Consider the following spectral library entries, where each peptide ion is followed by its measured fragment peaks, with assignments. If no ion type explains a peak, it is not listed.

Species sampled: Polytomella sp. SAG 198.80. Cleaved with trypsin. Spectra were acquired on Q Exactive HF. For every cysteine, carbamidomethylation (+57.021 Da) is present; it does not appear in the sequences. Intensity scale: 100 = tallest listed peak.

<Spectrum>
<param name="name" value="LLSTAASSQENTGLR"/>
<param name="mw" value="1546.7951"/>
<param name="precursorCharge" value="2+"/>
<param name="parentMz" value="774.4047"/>
<masses>175.119 199.180 227.175 446.269 496.239 560.315 689.357 817.411 904.438 973.474 991.477 1044.503 1062.516 1133.552 1234.594 1321.634</masses>
<heights>2 4 3 2 4 5 6 12 40 5 100 12 85 55 25 93</heights>
<assignment>"y1+" "a2+" "b2+" "y4+" "y9++" "y5+" "y6+" "y7+" "y8+" "y9-H2O+" "y9+" "y10-H2O+" "y10+" "y11+" "y12+" "y13+"</assignment>
</Spectrum>
Confidence: near certain

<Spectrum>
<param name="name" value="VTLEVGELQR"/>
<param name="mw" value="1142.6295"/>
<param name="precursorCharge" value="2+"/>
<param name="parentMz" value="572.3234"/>
<masses>175.119 602.330 701.393 812.426 830.436 943.520 1044.562</masses>
<heights>12 62 82 20 100 85 24</heights>
<assignment>"y1+" "y5+" "y6+" "y7-H2O+" "y7+" "y8+" "y9+"</assignment>
</Spectrum>
Confidence: near certain

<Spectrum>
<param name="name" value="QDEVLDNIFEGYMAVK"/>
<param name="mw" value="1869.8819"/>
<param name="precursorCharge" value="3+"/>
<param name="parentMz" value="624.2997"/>
<masses>120.081 136.075 246.181 317.218 343.158 350.133 352.131 356.111 373.136 423.169 448.257 454.188 455.172 472.203 585.289 668.340 682.302 700.314 779.381 797.375 814.353 909.421 944.450</masses>
<heights>23 7 6 7 6 6 9 9 13 10 8 21 7 18 6 71 14 13 13 94 20 35 100</heights>
<assignment>"Imm-F" "Imm-Y" "y2+" "y3+" "int. LDN" "int. EGY" "int. GYM" "b3-NH3+" "b3+" "int. GYMA" "y4+" "b4-H2O+" "b4-NH3+" "b4+" "b5+" "y6+" "b6-H2O+" "b6+" "y7-H2O+" "y7+" "b7+" "b8-H2O+" "y8+"</assignment>
</Spectrum>
Confidence: near certain

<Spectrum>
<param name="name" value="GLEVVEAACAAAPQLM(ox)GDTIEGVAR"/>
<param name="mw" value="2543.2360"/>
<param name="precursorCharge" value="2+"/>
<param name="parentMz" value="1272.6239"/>
<masses>300.155 399.223 402.245 531.290 680.363 698.369 745.419 769.403 843.405 917.457 929.431 1000.487 1064.500 1338.694 1402.695 1409.736 1473.729 1480.769 1544.760 1551.806 1615.788 1711.831 1775.820 1846.849</masses>
<heights>3 3 3 1 1 3 11 4 1 6 1 5 3 100 69 32 23 27 13 15 8 21 9 9</heights>
<assignment>"b3+" "b4+" "y4+" "y5+" "b7-H2O+" "b7+" "y7+" "b8+" "y8-NH3+" "y9+" "b9+" "b10+" "y10+" "y13-CH4SO+" "y13+" "y14-CH4SO+" "y14+" "b15+" "y15+" "y16-CH4SO+" "y16+" "y17-CH4SO+" "y17+" "y18+"</assignment>
</Spectrum>
Confidence: near certain